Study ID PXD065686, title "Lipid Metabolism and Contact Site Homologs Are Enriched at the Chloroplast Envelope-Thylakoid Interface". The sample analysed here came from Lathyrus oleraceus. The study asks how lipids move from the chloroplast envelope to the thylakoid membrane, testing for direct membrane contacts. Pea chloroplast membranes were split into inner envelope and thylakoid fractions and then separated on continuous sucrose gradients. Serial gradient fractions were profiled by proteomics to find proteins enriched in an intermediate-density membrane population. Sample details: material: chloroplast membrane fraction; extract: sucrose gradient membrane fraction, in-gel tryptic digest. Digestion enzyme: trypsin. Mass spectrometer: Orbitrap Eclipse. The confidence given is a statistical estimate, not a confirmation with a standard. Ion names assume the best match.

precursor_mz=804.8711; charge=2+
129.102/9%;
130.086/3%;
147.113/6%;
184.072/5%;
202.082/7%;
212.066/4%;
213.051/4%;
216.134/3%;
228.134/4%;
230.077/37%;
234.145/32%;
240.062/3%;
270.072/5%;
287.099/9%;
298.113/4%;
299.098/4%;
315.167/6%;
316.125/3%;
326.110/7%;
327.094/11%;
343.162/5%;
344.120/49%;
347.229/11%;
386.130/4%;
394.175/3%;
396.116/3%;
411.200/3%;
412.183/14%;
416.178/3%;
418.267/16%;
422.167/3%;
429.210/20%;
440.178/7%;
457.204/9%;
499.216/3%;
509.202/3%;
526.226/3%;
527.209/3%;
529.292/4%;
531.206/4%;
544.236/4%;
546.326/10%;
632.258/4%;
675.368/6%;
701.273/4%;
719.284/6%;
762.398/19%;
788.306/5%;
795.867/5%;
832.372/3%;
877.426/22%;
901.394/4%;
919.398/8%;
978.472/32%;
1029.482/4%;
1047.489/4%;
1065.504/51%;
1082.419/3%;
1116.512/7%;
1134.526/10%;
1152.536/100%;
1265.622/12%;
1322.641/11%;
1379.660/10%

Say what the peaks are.
129.102: y1-H2O; 130.086: y1-NH3; 147.113: y1; 202.082: a2; 212.066: b2-H2O; 213.051: b2-NH3; 216.134: y2-H2O; 228.134: int(GGL); 230.077: b2; 234.145: y2; 270.072: b3-NH3; 287.099: b3; 315.167: int(GGLS); 316.125: a4; 326.110: b4-H2O; 327.094: b4-NH3; 343.162: int(DGGL); 344.120: b4; 347.229: y3; 416.178: int(SEQA); 418.267: y4; 429.210: a5; 440.178: b5-NH3; 457.204: b5; 526.226: b6-H2O; 527.209: b6-NH3; 529.292: y5-NH3; 544.236: b6; 546.326: y5; 675.368: y6; 762.398: y7; 795.867: precursor-H2O^2; 877.426: y8; 978.472: y9; 1047.489: y10-H2O; 1065.504: y10; 1134.526: y11-H2O; 1152.536: y11; 1265.622: y12; 1322.641: y13; 1379.660: y14

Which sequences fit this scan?
NDGGLSSTDSEQAISK
Assignment confidence: almost certain, 99%
Other candidates: -

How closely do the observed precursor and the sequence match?
The expected m/z is 804.8710, making the error +0.1 ppm.

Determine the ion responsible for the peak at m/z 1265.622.
The identity of the m/z 1265.622 peak is y12: the last 12 residues (LSSTDSEQAISK), charge 1+.